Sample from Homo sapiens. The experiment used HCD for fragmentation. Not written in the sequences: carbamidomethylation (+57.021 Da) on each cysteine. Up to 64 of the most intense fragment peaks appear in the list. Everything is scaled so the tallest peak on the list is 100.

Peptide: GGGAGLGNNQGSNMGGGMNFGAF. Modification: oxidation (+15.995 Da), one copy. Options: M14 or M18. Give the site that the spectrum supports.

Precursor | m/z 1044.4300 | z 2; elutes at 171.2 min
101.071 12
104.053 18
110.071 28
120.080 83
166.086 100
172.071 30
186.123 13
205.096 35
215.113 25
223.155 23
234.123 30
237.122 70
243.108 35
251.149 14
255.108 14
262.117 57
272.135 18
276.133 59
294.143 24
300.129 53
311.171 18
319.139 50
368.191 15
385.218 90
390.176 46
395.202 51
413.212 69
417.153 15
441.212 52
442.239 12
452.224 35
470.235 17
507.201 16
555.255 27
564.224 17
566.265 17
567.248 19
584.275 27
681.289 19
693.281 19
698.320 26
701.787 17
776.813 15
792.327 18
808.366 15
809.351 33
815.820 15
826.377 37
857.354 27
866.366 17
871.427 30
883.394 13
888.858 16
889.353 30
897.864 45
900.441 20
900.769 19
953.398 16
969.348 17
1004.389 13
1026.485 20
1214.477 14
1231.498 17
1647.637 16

It is on M14, making the peptide GGGAGLGNNQGSNM(+15.99)GGGMNFGAF. Checked against y9 at 857.354 and b14 at 1231.498: M14 fits, no fit for M18.

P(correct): 0.99
Peaks accounted for: 101.071 [Q immonium], 104.053 [M immonium], 120.080 [F immonium], 166.086 [y1], 172.071 [b3], 205.096 [internal-FG], 215.113 [a4], 234.123 [internal-NF-28], 237.122 [y2], 243.108 [b4], 262.117 [internal-NF], 272.135 [a5], 276.133 [y3-18], 294.143 [y3], 300.129 [b5], 319.139 [internal-NFG], 385.218 [a6], 390.176 [internal-NFGA], 395.202 [b6-18], 413.212 [b6], 441.212 [y4], 442.239 [a7], 452.224 [b7-18], 470.235 [b7], 555.255 [y5], 566.265 [b8-18], 567.248 [b8-17], 584.275 [b8], 681.289 [b9-17], 698.320 [b9], 808.366 [b10-18], 809.351 [b10-17], 826.377 [b10], 857.354 [y9], 866.366 [b11-17], 883.394 [b11], 953.398 [b12-17], 1004.389 [y10], 1214.477 [b14-17], 1231.498 [b14], 1647.637 [b19]